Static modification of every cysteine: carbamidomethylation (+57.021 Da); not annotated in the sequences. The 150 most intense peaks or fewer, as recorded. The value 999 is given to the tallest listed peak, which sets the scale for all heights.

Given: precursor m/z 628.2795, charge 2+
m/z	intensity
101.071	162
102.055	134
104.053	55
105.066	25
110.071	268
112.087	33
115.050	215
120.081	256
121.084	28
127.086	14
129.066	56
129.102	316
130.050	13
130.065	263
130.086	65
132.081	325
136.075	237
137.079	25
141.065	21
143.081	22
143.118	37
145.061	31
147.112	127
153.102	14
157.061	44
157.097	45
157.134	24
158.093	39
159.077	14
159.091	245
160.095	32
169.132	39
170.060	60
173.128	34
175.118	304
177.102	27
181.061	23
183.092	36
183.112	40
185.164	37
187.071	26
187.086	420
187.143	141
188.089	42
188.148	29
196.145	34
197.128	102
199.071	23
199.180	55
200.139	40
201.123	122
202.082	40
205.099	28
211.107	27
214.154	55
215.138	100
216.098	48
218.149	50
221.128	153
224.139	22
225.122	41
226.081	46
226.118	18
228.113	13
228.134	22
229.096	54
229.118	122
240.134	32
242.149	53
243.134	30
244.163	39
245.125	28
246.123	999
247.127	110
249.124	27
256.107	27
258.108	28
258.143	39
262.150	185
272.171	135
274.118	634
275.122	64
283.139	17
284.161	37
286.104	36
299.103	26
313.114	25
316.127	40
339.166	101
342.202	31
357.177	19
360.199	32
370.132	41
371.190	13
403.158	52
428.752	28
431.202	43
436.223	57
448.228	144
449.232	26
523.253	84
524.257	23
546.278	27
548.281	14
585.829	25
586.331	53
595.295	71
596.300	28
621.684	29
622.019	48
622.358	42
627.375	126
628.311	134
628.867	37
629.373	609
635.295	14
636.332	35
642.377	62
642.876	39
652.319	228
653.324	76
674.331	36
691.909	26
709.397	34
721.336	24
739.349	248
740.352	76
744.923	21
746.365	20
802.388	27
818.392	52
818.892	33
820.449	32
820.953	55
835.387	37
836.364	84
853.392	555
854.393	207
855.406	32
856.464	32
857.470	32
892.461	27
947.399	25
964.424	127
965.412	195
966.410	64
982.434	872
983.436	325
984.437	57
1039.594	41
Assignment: SWENSGFWSR
Confidence in the match: secure
Precursor mass error: +2.1 ppm
Explained intensity: 48%
Measured neutral mass: 1254.544 Da
Order not shown by the fragments: S1-W2
Assignments:
* 246.12 = a2
* 982.43 = y8
* 274.12 = b2
* 853.39 = y7
* 983.44 = y8 iso1
* 175.12 = y1
* 120.08 = immonium F
* 739.35 = y6
* 159.09 = immonium W
* 652.32 = y5
* 854.39 = y7 iso1
* 965.41 = y8-NH3
* 262.15 = y2
* 448.23 = y3
* 102.06 = immonium E
* 964.42 = y8-H2O
* 247.13 = a2 iso1
* 836.36 = y7-NH3
* 653.32 = y5 iso1
* 740.35 = y6 iso1
* 595.30 = y4
* 966.41 = y8-NH3 iso1
* 275.12 = b2 iso1
* 984.44 = y8 iso2
* 403.16 = b3
* 431.20 = y3-NH3
* 202.08 = NS internal
* 316.13 = WE internal
* 158.09 = y1-NH3
* 835.39 = y7-H2O
* 112.09 = immonium R-NH3
* 160.10 = immonium W iso1
* 145.06 = SG internal
* 121.08 = immonium F iso1
* 245.13 = y2-NH3
* 596.30 = y4 iso1
* 256.11 = b2-H2O
* 449.23 = y3 iso1
* 721.34 = y6-H2O
* 635.30 = y5-NH3

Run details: Origin (species): Homo sapiens. Sample conditions: material: ejaculated spermatozoa. Proteolysis was carried out with trypsin. Frag. method: HCD.